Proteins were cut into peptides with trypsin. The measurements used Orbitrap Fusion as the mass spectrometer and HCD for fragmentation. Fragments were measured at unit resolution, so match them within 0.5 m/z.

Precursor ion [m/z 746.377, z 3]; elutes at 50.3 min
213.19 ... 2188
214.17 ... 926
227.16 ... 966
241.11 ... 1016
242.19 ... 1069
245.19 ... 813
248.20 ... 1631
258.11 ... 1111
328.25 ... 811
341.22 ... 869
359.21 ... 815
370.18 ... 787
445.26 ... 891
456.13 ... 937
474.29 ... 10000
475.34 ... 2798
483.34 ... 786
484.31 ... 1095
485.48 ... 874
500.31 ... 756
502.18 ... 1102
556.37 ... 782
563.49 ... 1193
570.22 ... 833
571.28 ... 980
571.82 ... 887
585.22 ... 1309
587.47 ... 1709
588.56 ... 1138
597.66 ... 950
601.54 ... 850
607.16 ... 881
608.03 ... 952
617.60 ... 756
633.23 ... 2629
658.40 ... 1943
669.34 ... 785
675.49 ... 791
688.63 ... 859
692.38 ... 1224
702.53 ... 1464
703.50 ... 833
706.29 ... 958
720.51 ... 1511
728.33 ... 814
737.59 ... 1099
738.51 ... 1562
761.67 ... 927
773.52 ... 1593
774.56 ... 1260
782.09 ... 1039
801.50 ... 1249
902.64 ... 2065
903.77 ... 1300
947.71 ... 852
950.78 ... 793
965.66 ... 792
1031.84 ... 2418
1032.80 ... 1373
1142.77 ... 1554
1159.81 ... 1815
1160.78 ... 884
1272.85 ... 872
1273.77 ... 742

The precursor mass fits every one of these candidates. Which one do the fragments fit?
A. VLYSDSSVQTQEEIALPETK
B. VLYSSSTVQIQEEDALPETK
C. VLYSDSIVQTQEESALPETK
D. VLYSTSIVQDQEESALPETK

Which one? B, VLYSSSTVQIQEEDALPETK.

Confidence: very strong, 99%
Assigned peaks: 213.19 = b2 | 248.20 = y2 | 445.26 = b4-H2O | 474.29 = y4 | 475.34 = y4 M+1 | 483.34 = b9^2+ | 587.47 = y5 | 658.40 = y6 | 720.51 = b7-H2O | 738.51 = b7 | 773.52 = y7 | 902.64 = y8 | 903.77 = y8 M+1 | 965.66 = b9 | 1031.84 = y9 | 1032.80 = y9 M+1 | 1159.81 = y10 | 1160.78 = y10 M+1 | 1272.85 = y11 | 1273.77 = y11 M+1